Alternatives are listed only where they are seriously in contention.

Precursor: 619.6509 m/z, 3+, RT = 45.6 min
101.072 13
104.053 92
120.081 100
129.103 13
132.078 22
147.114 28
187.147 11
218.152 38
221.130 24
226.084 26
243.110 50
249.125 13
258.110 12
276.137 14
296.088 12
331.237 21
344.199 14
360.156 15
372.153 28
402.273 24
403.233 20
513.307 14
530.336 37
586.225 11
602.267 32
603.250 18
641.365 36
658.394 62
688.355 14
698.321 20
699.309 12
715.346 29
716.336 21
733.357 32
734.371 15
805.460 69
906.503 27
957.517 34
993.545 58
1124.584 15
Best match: NQEFTLMSTFQQALAK
Conf.: high, 99%
Other possibilities: none close
Mods: none
Mass error: +9.2 ppm
Share of listed intensity explained: 84%
Bonds covered: 12 of 15
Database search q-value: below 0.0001
Precursor neutral mass: 1855.931 Da
Ion assignments:
| m/z | ion |
|---|---|
| 101.07 | immonium Q |
| 104.05 | immonium M |
| 120.08 | immonium F |
| 129.10 | y1-H2O |
| 147.11 | y1 |
| 218.15 | y2 |
| 221.13 | int(FT-CO) |
| 226.08 | b2-NH3 |
| 243.11 | b2 |
| 249.13 | int(FT) |
| 258.11 | int(QE) |
| 276.14 | int(FQ) |
| 331.24 | y3 |
| 372.15 | b3 |
| 402.27 | y4 |
| 403.23 | y7^2 |
| 513.31 | y5-NH3 |
| 530.34 | y5 |
| 602.27 | b5-H2O |
| 603.25 | b5-NH3 |
| 641.37 | y6-NH3 |
| 658.39 | y6 |
| 715.35 | b6-H2O |
| 716.34 | b6-NH3 |
| 733.36 | b6 |
| 805.46 | y7 |
| 906.50 | y8 |
| 993.55 | y9 |
| 1124.58 | y10 |

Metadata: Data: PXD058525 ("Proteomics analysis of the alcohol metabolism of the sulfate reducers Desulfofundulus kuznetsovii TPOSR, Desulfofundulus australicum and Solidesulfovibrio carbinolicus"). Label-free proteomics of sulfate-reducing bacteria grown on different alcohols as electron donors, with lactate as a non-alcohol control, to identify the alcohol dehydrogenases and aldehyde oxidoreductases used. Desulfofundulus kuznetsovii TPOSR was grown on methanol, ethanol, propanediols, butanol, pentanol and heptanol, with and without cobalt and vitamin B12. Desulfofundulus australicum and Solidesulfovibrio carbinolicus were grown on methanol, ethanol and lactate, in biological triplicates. Conditions of this sample: material: cells; genotype: wild type; treatment: electron donor: methanol; dose: 20 mM; medium: sulfate basal medium with cobalt and vitamin B12; time: mid-exponential phase. Protease for the digest: trypsin. Fragmentation was carried out by HCD, with Orbitrap Exploris 480 as the instrument.